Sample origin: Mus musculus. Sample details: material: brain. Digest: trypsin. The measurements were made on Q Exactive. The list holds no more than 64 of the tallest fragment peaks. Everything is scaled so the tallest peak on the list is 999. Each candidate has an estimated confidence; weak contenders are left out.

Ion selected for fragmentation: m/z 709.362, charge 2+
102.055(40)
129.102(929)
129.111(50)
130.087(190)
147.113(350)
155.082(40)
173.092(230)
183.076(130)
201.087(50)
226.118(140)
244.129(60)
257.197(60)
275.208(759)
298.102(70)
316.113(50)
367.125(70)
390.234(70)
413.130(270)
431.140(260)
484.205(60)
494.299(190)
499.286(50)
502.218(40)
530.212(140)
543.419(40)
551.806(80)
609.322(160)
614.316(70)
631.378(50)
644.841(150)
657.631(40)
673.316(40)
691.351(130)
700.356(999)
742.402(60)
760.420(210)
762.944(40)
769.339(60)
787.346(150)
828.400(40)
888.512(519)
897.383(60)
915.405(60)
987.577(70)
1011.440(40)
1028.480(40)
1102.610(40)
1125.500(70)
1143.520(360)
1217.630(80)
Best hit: EADDVKEQIDKK (near certain, 99%)
Modified residues: none | Monoisotopic mass: 1416.7096 Da | Bond coverage: 11 of 11 | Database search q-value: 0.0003 | Taxon: Mus musculus | Residues the ladder does not order: none
Assignments:
m/z 147.113: y1
m/z 275.208: y2
m/z 390.234: y3
m/z 631.378: y5
m/z 760.420: y6
m/z 888.512: y7
m/z 987.577: y8
m/z 494.299: y8 2+
m/z 1102.610: y9
m/z 551.806: y9 2+
m/z 1217.630: y10
m/z 609.322: y10 2+
m/z 644.841: y11 2+
m/z 201.087: b2
m/z 316.113: b3
m/z 431.140: b4
m/z 530.212: b5
m/z 787.346: b7
m/z 915.405: b8
m/z 1028.480: b9
m/z 1143.520: b10
m/z 129.102: y1-H2O
m/z 130.087: y1-NH3
m/z 257.197: y2-H2O
m/z 742.402: y6-H2O
m/z 183.076: b2-H2O
m/z 298.102: b3-H2O
m/z 413.130: b4-H2O
m/z 769.339: b7-H2O
m/z 1125.500: b10-H2O
m/z 102.055: a1
m/z 173.092: a2
m/z 502.218: a5
m/z 700.356: prec-H2O 2+
m/z 244.129: internal DK
m/z 499.286: internal KEQI